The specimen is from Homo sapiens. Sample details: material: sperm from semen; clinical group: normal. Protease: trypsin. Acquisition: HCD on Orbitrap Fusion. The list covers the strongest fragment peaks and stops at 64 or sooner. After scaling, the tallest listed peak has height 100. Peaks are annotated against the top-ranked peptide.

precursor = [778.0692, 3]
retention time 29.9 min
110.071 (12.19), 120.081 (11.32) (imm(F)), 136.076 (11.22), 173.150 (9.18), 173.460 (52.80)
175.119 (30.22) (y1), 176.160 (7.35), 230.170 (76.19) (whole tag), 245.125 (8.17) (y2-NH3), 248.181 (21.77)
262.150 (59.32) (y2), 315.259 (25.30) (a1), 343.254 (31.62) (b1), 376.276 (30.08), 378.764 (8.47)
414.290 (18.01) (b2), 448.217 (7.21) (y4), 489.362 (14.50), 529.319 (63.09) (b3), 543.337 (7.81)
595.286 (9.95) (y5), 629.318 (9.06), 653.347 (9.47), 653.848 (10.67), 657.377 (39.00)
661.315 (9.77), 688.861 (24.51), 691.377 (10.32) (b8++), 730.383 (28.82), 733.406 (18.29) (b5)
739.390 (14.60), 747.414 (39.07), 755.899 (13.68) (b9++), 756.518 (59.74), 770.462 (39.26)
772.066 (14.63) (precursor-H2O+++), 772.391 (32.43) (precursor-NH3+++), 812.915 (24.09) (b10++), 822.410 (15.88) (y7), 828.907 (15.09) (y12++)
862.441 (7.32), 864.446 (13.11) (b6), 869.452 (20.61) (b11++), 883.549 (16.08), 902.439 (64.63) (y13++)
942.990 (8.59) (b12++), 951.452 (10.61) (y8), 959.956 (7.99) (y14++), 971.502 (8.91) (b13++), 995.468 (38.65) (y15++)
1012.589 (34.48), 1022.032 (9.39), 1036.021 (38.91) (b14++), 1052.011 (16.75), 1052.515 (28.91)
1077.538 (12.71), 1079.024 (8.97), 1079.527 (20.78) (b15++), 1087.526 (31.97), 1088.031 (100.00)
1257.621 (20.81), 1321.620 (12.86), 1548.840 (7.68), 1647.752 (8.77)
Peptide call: [+229.1629]-IADFGMC[+57.0215]K[+229.1629]ENIFGESR (confidence 99%)
Mods: a TMT 6/10/11-plex tag on the N-terminus, carbamidomethylation on C7 and a TMT 6/10/11-plex tag on K8
Calculated monoisotopic mass: 2331.1757 Da
Precursor error: +4.3 ppm
Share of listed intensity explained: 48%
Organism: Homo sapiens
Precursor neutral mass: 2331.186 Da